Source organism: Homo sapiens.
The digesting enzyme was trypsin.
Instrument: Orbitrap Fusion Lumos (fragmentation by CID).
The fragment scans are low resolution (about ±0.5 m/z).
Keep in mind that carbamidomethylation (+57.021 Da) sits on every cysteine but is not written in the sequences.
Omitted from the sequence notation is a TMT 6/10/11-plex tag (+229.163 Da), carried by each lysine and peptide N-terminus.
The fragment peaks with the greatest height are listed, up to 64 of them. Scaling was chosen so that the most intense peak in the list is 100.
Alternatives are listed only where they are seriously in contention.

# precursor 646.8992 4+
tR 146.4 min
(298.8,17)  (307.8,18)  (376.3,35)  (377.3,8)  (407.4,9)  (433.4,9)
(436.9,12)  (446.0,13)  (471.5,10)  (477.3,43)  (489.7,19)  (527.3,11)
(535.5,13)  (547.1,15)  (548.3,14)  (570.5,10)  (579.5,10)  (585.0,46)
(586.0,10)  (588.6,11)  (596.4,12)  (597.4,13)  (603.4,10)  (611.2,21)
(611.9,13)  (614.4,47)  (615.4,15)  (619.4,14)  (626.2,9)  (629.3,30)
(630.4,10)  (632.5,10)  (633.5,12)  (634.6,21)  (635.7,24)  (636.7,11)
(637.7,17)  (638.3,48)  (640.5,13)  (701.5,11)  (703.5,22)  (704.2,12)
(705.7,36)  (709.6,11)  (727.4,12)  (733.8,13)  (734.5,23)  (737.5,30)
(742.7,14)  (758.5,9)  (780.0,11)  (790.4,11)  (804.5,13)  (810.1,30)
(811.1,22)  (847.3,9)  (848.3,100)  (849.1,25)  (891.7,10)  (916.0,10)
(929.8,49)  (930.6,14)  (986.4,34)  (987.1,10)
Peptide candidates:
* KIIQQVLQGLDYLHTK 0.99
Molecular formula: C111[13C]12H205N26[15N]3O30 | Monoisotopic mass: 2583.5721 Da | Precursor error: -1.7 ppm | Cleavages seen: 10 of 15 | From protein: SRSF protein kinase 1 (SRPK1, Q96SB4) | Location: 191-206 | Protein's organism: Homo sapiens | Observed mass: 2583.568 Da | Stretches of unproven order: K1-I3, L7-Q8, G9-D11
Ion assignments: 848.3 b11++, 929.8 b12++, 614.4 y3+, 585.0 b6++, 477.3 y2+, 705.7 b8++, 376.3 y1+, 986.4 b13++, 615.4 y3+ 13C, 535.5 b5++, 727.4 y4+, 596.4 y3-H2O+, 588.6 y8++, 471.5 b4++, 758.5 y11++, 407.4 b3++, 377.3 y1+ 13C